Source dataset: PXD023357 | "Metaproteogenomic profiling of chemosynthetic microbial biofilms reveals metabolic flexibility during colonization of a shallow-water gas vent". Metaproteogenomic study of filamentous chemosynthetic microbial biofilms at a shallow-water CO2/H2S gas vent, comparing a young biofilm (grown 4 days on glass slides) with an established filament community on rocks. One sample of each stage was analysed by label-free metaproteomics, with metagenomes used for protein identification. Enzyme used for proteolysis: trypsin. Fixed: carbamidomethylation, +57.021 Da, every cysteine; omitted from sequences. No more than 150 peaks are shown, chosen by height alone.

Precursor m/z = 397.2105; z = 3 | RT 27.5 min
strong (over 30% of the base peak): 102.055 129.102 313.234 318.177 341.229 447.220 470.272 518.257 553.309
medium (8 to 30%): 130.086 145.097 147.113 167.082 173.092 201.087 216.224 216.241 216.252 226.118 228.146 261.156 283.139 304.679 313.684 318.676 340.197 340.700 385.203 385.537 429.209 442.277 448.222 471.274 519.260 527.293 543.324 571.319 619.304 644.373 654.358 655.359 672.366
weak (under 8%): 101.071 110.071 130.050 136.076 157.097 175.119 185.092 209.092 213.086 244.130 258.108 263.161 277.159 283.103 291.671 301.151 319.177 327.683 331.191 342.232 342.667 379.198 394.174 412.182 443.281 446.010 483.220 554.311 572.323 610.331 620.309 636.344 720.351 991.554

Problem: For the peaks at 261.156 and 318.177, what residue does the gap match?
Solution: The interval measures 57.021 and matches glycine (G), residue mass 57.021.

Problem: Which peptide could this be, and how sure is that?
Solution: RAIETTAEGNK (confidence 99%)

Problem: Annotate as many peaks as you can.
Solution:
  147.113 y1 +K
  261.156 y2 +N
  318.177 y3 +G
  447.220 y4 +E
  518.257 y5 +A
  619.304 y6 +T
  720.351 y7 +T
  228.146 b2 +RA
  341.229 b3 +I
  470.272 b4 +E
  571.319 b5 +T
  672.366 b6 +T
  129.102 y1-H2O
  130.086 y1-NH3
  244.130 y2-NH3
  301.151 y3-NH3
  429.209 y4-H2O
  553.309 b5-H2O
  277.159 b5-H2O++
  654.358 b6-H2O
  327.683 b6-H2O++
  313.234 a3
  442.277 a4
  543.324 a5
  644.373 a6
  145.097 int(TA-CO)
  173.092 int(TA)
  201.087 int(AE)
  258.108 int(AEG)
  102.055 E immonium
  342.232 b3 13C
  443.281 a4 13C
  448.222 y4 13C
  471.274 b4 13C
  519.260 y5 13C
  554.311 b5-H2O 13C
  572.323 b5 13C
  620.309 y6 13C
  655.359 b6-H2O 13C

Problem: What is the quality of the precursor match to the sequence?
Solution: We calculate m/z 397.2106, so the error is -0.2 ppm.

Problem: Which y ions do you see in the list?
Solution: y1, y2, y3, y4, y5, y6 and y7.

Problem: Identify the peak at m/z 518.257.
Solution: m/z 518.257, ion y5, the last 5 residues (AEGNK), charge 1+.

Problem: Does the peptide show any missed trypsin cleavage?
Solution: Yes; the enzyme missed 1, after R1.